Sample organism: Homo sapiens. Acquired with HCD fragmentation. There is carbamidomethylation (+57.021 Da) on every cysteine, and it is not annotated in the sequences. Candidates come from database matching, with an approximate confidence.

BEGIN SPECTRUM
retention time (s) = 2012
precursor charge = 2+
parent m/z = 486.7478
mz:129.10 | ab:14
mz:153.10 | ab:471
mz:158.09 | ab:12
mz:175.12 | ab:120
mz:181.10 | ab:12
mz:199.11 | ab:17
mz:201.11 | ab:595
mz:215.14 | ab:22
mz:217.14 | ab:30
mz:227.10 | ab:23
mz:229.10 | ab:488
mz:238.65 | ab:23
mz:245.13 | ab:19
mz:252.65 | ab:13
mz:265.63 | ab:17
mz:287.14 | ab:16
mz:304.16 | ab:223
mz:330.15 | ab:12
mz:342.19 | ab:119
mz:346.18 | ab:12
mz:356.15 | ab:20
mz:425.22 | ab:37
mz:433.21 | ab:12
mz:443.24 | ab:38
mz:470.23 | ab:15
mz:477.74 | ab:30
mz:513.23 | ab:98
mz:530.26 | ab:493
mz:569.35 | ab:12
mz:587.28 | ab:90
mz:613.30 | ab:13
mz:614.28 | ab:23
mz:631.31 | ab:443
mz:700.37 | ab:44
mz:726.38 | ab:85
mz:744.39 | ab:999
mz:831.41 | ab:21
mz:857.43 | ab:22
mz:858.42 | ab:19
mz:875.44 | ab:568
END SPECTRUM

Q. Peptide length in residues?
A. The peptide is 8 residues long.

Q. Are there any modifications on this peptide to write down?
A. Negative.

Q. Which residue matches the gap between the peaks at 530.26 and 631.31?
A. Delta = 101.05; match: threonine (T) (residue mass 101.05).

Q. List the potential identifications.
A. PMLTPEER
Est. probability: 99%

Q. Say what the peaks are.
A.
175.12: y1
304.16: y2
433.21: y3
530.26: y4
265.63: y4^2
631.31: y5
744.39: y6
875.44: y7
229.10: b2
342.19: b3
443.24: b4
158.09: y1-NH3
287.14: y2-NH3
513.23: y4-NH3
613.30: y5-H2O
614.28: y5-NH3
726.38: y6-H2O
857.43: y7-H2O
858.42: y7-NH3
425.22: b4-H2O
201.11: a2
477.74: prec-H2O^2
181.10: TP-H2O internal
199.11: TP internal
215.14: LT internal
217.14: ML-CO internal
227.10: PE internal
245.13: ML internal
346.18: MLT internal
356.15: PEE internal

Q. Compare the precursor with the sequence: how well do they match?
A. We calculate m/z 486.7446, so the error is +6.6 ppm.

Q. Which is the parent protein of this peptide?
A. Amyloid beta precursor like protein 2 (APLP2, Q06481), residues 733 to 740.

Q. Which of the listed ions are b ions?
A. b2, b3 and b4.